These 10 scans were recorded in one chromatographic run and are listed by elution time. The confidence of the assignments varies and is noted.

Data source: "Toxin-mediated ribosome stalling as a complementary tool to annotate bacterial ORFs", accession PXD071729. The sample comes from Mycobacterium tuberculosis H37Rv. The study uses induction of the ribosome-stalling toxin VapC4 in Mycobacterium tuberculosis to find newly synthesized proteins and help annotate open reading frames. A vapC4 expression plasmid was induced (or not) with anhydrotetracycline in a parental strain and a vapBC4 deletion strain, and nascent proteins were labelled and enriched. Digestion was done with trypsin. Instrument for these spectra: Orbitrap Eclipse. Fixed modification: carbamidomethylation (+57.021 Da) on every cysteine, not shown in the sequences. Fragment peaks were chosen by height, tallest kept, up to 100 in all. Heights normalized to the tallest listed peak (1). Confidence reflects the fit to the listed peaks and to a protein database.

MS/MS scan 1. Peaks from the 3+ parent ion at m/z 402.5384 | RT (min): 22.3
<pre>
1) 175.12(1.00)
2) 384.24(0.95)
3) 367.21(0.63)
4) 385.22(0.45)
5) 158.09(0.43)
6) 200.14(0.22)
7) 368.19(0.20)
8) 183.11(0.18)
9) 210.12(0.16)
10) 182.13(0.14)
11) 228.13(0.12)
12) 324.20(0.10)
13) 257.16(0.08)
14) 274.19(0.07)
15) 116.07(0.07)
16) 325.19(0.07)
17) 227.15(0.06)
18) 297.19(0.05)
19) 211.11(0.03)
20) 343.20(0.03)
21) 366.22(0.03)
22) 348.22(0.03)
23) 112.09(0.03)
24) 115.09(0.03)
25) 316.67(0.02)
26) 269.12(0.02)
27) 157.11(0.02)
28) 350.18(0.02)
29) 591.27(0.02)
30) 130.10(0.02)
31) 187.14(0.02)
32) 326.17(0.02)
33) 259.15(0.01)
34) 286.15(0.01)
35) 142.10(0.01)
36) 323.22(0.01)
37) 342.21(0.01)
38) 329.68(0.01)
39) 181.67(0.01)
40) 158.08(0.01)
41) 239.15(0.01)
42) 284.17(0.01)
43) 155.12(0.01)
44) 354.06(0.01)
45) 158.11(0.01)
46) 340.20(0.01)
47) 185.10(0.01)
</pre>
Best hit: no reliable match
Precursor neutral mass: 1204.593 Da

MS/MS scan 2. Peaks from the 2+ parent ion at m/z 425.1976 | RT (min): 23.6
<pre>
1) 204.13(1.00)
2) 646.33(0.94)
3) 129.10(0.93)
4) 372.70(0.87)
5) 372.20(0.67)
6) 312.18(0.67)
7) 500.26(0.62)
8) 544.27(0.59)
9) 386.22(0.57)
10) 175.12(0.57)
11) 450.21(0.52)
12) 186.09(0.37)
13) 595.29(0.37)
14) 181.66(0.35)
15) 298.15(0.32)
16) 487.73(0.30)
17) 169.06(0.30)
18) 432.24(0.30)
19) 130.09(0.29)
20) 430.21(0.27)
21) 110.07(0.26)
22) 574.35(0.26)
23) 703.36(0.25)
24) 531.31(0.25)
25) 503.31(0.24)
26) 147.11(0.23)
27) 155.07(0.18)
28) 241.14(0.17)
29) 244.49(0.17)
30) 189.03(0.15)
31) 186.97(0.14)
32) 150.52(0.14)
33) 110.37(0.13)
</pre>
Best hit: no reliable match
Precursor neutral mass: 848.381 Da

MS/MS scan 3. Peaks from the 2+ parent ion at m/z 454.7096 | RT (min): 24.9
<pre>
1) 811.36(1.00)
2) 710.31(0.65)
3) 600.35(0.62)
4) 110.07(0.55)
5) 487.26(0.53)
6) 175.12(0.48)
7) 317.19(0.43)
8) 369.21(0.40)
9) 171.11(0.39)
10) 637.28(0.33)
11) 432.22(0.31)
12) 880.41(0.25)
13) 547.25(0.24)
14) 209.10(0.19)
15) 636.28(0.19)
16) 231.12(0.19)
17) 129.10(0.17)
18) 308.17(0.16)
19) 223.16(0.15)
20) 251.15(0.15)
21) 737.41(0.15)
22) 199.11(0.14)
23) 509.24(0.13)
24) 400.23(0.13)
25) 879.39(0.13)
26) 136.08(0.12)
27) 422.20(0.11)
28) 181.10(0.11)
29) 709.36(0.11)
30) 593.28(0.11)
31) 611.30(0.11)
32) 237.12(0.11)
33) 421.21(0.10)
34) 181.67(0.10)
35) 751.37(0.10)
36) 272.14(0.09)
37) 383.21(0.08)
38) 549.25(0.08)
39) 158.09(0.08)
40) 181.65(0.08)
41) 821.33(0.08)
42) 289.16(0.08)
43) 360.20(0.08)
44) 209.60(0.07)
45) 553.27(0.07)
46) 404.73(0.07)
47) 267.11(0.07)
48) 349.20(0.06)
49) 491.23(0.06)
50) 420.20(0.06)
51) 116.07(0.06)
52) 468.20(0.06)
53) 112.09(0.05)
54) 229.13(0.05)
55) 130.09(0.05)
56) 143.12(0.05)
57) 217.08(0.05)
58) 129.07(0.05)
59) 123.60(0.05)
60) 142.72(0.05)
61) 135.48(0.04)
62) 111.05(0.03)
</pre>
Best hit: no confident match
Precursor neutral mass: 907.405 Da
Seems to contain ions of: VAHLSPQR (2+, m/z 454.26): b2 171.11, y1 175.12, b3 308.17, y3 400.23, y4 487.26, y5 600.35, y6 737.41

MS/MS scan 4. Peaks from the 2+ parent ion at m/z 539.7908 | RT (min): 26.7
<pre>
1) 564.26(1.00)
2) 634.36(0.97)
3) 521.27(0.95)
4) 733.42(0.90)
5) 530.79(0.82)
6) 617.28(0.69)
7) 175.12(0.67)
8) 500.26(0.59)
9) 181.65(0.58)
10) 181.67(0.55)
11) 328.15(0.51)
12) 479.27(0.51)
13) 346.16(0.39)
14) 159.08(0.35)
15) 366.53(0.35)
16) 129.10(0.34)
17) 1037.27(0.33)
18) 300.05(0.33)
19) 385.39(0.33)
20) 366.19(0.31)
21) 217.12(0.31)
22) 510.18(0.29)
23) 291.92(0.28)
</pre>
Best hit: no reliable match
Precursor neutral mass: 1077.567 Da

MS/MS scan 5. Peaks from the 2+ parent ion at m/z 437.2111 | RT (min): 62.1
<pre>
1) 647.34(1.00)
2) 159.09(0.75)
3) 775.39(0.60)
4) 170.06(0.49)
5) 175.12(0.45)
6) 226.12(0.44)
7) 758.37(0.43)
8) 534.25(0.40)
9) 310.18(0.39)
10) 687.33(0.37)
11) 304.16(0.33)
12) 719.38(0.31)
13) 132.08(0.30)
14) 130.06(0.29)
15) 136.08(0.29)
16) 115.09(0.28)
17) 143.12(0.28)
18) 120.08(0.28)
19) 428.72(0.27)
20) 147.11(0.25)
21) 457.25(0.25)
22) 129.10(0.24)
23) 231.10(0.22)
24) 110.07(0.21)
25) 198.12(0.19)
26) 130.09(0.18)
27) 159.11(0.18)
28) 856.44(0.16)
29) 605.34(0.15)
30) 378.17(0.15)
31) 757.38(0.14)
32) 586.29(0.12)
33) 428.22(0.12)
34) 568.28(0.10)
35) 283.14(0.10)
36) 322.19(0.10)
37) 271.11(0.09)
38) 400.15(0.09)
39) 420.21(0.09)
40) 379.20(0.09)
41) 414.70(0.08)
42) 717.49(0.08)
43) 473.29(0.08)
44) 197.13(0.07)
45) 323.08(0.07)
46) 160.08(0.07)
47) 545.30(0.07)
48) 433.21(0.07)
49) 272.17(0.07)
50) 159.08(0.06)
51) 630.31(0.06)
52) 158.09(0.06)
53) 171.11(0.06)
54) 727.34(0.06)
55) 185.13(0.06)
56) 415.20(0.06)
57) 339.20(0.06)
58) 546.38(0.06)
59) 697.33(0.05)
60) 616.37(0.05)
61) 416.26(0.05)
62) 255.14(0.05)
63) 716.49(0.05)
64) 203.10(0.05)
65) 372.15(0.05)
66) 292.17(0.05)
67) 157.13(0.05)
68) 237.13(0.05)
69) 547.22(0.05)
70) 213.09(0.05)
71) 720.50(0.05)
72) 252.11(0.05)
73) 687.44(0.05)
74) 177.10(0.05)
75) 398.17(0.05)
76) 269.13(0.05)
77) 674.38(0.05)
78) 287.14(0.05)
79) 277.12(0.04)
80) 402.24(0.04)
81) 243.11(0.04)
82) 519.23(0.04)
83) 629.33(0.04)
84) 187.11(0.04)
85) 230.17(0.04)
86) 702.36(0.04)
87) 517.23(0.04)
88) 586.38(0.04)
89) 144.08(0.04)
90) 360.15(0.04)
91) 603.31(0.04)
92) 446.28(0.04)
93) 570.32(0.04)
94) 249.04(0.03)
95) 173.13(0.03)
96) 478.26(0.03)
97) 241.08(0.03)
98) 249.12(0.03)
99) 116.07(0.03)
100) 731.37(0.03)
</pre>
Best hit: unidentified
Precursor neutral mass: 872.408 Da

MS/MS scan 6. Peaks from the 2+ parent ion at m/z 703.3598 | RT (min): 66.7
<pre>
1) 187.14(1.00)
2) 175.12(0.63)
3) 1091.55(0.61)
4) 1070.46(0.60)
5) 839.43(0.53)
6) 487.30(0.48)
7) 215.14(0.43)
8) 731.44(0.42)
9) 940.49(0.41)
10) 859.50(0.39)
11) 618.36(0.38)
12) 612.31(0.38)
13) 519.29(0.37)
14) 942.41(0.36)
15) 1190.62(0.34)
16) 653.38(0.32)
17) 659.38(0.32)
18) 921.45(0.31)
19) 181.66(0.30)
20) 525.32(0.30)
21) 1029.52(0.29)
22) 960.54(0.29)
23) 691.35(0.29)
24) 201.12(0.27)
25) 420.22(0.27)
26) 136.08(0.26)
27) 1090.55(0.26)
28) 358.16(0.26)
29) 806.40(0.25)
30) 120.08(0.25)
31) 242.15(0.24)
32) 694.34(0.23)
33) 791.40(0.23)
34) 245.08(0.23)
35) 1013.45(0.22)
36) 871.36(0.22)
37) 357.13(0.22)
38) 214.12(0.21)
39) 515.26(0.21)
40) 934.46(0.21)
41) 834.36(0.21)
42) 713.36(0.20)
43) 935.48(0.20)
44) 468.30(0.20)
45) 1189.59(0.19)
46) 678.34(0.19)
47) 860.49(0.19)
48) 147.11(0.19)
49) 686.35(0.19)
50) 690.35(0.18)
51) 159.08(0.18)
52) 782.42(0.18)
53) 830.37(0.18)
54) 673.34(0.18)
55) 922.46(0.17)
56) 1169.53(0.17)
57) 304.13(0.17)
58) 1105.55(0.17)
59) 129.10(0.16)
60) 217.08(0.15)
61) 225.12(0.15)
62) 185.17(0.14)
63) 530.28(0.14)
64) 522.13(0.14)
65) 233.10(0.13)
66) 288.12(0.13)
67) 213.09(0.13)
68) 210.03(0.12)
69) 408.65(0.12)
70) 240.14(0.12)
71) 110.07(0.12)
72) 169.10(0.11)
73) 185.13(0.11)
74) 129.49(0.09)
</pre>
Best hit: EMNATQLVVGTSR
Estimated confidence: 98%
Explained intensity: 16% | Taxon: Mycobacterium tuberculosis | Precursor neutral mass: 1404.705 Da
Matched peaks:
- y1 +R, 175.12
- y4 +GTS, 420.22
- y5 +V, 519.29
- y6 +V, 618.36
- y7 +L, 731.44
- y8 +Q, 859.50
- y9 +T, 960.54
- b3-H2O, 357.13
- a2, 233.10

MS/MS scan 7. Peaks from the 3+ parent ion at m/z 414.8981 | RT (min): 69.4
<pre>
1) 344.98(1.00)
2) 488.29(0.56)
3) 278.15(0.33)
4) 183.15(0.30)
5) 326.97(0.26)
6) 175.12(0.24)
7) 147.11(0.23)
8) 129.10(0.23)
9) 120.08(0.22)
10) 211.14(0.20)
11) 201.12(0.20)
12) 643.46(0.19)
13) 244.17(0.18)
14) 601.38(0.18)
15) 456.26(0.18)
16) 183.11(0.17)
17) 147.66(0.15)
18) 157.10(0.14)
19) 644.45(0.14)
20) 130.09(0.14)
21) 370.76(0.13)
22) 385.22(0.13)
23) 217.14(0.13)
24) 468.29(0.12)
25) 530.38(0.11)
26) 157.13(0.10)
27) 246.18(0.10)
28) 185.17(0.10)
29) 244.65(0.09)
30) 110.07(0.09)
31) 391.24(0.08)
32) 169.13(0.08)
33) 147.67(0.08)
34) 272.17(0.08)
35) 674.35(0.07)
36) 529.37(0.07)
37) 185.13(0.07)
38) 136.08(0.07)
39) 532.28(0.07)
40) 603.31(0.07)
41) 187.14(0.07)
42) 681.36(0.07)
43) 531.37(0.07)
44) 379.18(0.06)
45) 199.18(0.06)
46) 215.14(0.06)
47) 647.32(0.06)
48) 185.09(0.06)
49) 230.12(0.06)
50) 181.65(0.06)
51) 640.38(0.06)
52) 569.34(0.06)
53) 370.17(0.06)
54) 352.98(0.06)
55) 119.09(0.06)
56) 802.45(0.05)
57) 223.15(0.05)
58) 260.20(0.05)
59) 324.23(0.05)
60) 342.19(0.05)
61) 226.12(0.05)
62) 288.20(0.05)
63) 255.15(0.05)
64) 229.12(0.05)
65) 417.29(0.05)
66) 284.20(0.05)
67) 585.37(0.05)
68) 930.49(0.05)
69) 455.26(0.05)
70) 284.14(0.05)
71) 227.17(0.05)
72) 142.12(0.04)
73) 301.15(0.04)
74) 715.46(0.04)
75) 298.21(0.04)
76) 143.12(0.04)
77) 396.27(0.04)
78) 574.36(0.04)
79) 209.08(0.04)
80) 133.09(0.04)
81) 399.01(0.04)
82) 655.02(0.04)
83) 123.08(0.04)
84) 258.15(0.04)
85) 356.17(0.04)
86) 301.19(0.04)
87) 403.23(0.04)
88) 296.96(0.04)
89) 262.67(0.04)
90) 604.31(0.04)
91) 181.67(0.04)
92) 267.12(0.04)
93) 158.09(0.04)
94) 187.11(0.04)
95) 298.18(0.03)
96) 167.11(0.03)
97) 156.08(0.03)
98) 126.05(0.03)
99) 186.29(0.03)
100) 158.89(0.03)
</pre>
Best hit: RLDAIAAELDR
Estimated confidence: 90%
Explained intensity: 10% | Taxon: Mycobacterium tuberculosis | Precursor neutral mass: 1241.672 Da
Matched peaks:
- y1 +R, 175.12
- y3 +LD, 403.23
- y4 +E, 532.28
- y5 +A, 603.31
- y6 +A, 674.35
- b3 +RLD, 385.22
- b4 +A, 456.26
- b5 +I, 569.34
- b6 +A, 640.38
- y1-NH3, 158.09

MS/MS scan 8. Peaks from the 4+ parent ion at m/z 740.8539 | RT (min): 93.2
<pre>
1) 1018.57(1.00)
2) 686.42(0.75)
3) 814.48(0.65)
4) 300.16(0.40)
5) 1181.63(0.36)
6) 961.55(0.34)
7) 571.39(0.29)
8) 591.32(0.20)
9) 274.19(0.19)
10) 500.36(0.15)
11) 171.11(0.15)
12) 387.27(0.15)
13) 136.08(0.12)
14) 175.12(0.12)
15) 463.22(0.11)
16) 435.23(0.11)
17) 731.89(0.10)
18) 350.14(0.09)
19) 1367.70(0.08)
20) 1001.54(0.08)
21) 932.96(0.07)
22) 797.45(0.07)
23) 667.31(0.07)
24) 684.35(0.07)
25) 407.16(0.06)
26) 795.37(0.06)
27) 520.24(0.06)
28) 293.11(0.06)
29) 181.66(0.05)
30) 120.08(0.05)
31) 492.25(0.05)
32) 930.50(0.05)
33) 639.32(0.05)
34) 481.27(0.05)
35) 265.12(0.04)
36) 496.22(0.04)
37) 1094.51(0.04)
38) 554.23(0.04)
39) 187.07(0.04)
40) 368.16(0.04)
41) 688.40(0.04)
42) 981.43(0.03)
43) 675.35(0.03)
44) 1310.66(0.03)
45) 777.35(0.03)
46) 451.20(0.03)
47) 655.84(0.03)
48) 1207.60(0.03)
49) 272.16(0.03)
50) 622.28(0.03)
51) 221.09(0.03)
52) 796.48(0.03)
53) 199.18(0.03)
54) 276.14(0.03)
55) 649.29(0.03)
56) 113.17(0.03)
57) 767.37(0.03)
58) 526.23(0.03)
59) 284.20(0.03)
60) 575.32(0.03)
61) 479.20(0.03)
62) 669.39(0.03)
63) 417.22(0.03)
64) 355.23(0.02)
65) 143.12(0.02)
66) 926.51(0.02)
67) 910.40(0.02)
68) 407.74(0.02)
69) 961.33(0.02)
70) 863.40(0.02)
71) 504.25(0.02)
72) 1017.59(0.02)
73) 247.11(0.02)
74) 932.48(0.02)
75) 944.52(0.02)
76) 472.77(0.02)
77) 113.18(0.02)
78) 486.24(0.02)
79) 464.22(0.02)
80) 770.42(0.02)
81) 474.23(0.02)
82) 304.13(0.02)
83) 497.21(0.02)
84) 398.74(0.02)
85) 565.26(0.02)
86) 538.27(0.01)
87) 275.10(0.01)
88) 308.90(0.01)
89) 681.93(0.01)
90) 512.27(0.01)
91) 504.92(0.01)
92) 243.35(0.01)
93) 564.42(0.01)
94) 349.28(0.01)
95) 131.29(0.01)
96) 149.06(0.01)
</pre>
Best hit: no reliable match
Precursor neutral mass: 2959.386 Da
Seems to contain ions of: LIGAPPGYVGYEAGGQLTEAVR (3+, m/z 740.06): y1 175.12, y2 274.19, b3 284.20, b4 355.23, y5 575.32, y6 688.40, y9 930.50, y10 1001.54

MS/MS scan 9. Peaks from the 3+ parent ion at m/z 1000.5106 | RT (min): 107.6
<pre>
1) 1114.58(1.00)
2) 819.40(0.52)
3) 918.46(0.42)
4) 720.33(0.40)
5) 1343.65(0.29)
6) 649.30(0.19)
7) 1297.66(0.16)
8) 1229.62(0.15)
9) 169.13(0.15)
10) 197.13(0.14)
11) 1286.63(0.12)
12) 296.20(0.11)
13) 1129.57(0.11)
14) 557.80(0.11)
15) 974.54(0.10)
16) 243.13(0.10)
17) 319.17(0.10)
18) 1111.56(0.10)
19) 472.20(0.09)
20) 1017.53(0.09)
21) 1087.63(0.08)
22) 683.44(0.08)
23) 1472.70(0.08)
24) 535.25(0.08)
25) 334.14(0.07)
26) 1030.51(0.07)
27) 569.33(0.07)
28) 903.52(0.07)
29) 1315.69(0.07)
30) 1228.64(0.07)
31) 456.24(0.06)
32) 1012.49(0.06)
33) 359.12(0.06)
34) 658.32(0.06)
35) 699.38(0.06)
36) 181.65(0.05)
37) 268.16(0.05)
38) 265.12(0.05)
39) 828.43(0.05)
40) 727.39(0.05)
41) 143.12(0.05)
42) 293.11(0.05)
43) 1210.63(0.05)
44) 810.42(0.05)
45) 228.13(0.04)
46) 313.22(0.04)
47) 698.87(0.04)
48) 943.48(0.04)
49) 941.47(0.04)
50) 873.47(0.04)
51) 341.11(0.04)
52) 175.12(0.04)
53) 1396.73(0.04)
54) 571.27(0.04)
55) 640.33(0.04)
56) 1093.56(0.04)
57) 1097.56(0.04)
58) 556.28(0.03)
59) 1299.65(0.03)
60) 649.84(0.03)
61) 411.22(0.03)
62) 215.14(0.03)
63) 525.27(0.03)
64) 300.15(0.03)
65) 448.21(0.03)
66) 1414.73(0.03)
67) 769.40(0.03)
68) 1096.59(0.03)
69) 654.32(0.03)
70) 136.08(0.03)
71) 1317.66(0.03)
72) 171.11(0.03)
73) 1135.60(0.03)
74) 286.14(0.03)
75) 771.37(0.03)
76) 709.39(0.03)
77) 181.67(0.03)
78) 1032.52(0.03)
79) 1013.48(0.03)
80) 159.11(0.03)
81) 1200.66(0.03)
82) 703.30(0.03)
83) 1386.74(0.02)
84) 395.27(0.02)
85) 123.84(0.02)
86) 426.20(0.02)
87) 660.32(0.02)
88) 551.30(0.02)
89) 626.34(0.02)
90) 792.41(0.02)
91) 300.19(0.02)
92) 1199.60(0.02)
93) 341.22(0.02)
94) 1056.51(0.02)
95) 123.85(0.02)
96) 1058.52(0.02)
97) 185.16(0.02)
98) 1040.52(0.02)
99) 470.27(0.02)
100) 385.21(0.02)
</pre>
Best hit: unassigned
Precursor neutral mass: 2998.510 Da

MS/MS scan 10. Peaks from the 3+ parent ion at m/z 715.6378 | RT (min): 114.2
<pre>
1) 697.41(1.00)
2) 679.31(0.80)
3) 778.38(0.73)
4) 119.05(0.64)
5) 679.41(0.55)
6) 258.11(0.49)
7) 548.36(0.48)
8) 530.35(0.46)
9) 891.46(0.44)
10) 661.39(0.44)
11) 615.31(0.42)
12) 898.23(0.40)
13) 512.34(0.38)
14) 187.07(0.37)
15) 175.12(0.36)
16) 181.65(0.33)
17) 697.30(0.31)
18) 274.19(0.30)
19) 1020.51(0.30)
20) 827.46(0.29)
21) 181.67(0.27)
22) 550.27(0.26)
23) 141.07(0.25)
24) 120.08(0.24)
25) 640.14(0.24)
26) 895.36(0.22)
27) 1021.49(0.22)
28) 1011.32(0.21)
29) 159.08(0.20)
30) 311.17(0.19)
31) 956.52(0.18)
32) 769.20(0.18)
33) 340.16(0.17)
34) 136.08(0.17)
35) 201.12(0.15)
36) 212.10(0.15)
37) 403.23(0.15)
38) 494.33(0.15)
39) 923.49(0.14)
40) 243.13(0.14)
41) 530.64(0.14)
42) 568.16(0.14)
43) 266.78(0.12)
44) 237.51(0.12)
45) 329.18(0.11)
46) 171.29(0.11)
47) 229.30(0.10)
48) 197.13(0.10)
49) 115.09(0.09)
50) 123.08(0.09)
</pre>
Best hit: unknown
Precursor neutral mass: 2143.892 Da